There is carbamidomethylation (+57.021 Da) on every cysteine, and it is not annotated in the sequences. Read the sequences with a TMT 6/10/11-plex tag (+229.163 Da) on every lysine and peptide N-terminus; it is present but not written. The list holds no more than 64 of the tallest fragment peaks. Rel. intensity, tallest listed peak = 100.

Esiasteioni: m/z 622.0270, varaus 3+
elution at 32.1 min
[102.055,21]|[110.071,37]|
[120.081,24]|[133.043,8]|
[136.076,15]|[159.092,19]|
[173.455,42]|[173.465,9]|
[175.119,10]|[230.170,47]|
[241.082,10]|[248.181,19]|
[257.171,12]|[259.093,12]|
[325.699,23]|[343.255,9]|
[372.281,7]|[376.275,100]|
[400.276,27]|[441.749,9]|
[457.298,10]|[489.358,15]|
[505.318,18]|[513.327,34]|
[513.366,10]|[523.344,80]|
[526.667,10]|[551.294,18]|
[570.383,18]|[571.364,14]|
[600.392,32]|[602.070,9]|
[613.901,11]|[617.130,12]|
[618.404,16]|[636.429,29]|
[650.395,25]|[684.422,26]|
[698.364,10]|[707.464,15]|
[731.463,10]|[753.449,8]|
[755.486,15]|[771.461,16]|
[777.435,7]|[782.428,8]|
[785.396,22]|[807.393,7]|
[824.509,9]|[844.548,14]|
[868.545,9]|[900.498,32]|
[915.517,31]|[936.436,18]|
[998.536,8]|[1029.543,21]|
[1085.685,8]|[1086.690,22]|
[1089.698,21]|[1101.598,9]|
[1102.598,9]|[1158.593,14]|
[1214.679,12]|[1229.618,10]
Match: LLDIACWIHHK - near certain
PTMs: only the fixed ones
Calculated mass: 1863.0595 Da
Explained intensity: 33%
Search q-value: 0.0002
Ions assigned: y1 at 376.275; y2 at 513.327; y2^2 at 257.171; y3 at 650.395; y3^2 at 325.699; b1 at 343.255; b3 at 571.364; b5 at 755.486; b6 at 915.517; b7 at 1101.598; b8 at 1214.679; imm(H) at 110.071; imm(C(cam)) at 133.043; imm(W) at 159.092; cleaved tag at 230.170; b7 13C at 1102.598
Apparently also in the isolation window: INLNSEEEALFK, charge 3, m/z 622.35; its peaks: b2 at 457.298; y2 at 523.344; b3 at 570.383; y3 at 636.429; b4 at 684.422; y4 at 707.464; b5 at 771.461; b6 at 900.498; b7 at 1029.543; b9 at 1229.618

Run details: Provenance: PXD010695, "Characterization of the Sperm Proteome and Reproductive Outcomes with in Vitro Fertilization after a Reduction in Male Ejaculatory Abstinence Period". Sample organism: Homo sapiens. Conditions of this sample: material: sperm from semen; clinical group: normal. The proteins underwent trypsin digestion. MS/MS on Orbitrap Fusion, fragmentation by HCD.